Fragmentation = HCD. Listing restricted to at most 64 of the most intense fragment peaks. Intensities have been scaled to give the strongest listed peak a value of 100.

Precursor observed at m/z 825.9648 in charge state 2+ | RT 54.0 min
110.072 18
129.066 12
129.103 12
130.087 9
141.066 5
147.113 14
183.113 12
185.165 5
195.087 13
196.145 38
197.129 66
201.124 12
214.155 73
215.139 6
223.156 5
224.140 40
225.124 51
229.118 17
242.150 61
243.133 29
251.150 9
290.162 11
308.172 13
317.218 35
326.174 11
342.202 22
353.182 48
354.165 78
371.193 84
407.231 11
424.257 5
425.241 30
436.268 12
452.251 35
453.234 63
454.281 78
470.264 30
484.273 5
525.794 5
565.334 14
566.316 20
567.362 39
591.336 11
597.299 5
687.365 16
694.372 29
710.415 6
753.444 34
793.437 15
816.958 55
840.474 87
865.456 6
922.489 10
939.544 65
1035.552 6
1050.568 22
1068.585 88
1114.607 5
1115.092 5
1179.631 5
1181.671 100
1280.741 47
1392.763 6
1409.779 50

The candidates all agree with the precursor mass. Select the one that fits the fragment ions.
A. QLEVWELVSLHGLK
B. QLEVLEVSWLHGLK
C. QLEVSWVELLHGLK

It's B: QLEVLEVSWLHGLK.

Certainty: 0.99
Labelled peaks: {"imm(H)": 110.072, "y1-H2O": 129.103, "y1-NH3": 130.087, "y1": 147.113, "HG internal": 195.087, "EV-CO internal": 201.124, "a2": 214.155, "LE-CO internal": 215.139, "LH-CO internal": 223.156, "b2-H2O": 224.140, "b2-NH3": 225.124, "EV internal": 229.118, "b2": 242.150, "LE internal": 243.133, "LH internal": 251.150, "LHG internal": 308.172, "y3": 317.218, "LEV internal": 342.202, "b3-H2O": 353.182, "b3-NH3": 354.165, "b3": 371.193, "y4-H2O": 436.268, "b4-H2O": 452.251, "b4-NH3": 453.234, "y4": 454.281, "b4": 470.264, "y9-H2O(2+)": 525.794, "b5-H2O": 565.334, "b5-NH3": 566.316, "y5": 567.362, "y10(2+)": 591.336, "b12-H2O(2+)": 687.365, "b6-H2O": 694.372, "y6": 753.444, "p-H2O(2+)": 816.958, "y7": 840.474, "y8": 939.544, "y9-H2O": 1050.568, "y9": 1068.585, "y10": 1181.671, "y11": 1280.741, "y12-NH3": 1392.763, "y12": 1409.779}